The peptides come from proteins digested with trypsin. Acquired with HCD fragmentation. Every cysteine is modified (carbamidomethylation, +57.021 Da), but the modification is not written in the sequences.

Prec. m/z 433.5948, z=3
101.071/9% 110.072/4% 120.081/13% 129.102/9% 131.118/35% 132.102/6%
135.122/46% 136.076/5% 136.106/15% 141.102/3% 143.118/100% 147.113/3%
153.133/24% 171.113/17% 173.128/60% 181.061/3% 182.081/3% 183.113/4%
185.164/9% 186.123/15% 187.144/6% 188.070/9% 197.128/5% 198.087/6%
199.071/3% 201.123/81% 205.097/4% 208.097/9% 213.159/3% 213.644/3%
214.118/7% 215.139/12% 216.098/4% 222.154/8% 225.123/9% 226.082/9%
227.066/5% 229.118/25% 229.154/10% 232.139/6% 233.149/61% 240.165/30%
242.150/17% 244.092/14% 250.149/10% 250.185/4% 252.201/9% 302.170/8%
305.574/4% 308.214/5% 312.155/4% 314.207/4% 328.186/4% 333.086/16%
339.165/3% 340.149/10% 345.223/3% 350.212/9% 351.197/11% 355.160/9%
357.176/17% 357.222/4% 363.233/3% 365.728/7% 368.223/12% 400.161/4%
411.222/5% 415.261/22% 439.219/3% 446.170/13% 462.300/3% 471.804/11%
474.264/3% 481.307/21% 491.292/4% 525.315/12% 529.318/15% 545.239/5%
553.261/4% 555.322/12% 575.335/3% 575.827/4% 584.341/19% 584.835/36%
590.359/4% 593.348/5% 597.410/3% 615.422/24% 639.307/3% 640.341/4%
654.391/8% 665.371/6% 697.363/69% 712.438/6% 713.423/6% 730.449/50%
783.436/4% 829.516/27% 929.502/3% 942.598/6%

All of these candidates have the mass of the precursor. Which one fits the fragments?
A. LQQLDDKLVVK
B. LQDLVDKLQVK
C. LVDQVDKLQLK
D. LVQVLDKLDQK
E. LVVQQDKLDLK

The answer is B, LQDLVDKLQVK. Tally of matched b and y ions: 5 for A, 13 for B, 5 for C, 3 for D and 3 for E.

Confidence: near certain
What each peak is:
immonium Q: 101.07
y1-H2O: 129.10
y1: 147.11
b2-NH3: 225.12
y2-NH3: 229.15
b2: 242.15
y5^2: 308.21
DLV internal: 328.19
b3-H2O: 339.17
b3-NH3: 340.15
b3: 357.18
y6^2: 365.73
y7^2: 415.26
y8^2: 471.80
y9^2: 529.32
y10-H2O^2: 584.34
y10-NH3^2: 584.84
y10^2: 593.35
y5: 615.42
y6-H2O: 712.44
y6-NH3: 713.42
y6: 730.45
y7: 829.52
y8: 942.60